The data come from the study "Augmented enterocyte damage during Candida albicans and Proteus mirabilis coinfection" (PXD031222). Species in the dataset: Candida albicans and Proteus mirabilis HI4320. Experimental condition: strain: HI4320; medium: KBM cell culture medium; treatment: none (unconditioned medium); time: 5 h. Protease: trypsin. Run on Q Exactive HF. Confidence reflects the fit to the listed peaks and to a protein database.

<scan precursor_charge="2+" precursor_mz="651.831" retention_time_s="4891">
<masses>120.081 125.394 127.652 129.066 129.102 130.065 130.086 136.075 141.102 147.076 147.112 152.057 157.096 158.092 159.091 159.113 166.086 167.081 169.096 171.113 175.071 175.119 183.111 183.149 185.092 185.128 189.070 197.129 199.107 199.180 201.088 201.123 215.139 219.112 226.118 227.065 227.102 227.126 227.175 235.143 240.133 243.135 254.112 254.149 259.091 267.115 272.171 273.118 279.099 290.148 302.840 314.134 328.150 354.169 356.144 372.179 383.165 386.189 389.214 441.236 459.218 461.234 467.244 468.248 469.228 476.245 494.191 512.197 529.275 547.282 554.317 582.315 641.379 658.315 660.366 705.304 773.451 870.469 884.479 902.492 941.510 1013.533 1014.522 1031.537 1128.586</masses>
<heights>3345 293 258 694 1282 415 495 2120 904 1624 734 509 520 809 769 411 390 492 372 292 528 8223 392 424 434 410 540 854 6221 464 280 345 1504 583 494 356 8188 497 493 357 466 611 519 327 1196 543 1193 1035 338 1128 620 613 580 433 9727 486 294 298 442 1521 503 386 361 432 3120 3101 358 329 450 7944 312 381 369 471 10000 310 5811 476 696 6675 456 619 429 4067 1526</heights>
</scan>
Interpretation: SSPEEIIASVDR
Conf.: firm
Alternatives: nothing close
PTMs: none; Explained intensity: 75%; Cleavages seen: 10 of 11; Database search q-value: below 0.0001; Species: Proteus mirabilis
Peak assignments:
147.076: a2
157.096: int SP-28
158.092: y1-17
167.081: int SP-18
175.071: b2
175.119: y1
185.092: int SP
185.128: int IA
199.107: int PE-28
199.180: int II-28
215.139: int EI-28
227.102: int PE
227.175: int II
243.135: int EI
254.112: b3-18
259.091: int EE
273.118: y2-17
290.148: y2
314.134: int SPE
356.144: int PEE
389.214: y3
459.218: y4-17
469.228: int PEEI
476.245: y4
512.197: b5-18
529.275: y5-18
547.282: y5
582.315: int PEEII
660.366: y6
773.451: y7
884.479: y8-18
902.492: y8
1031.537: y9
1128.586: y10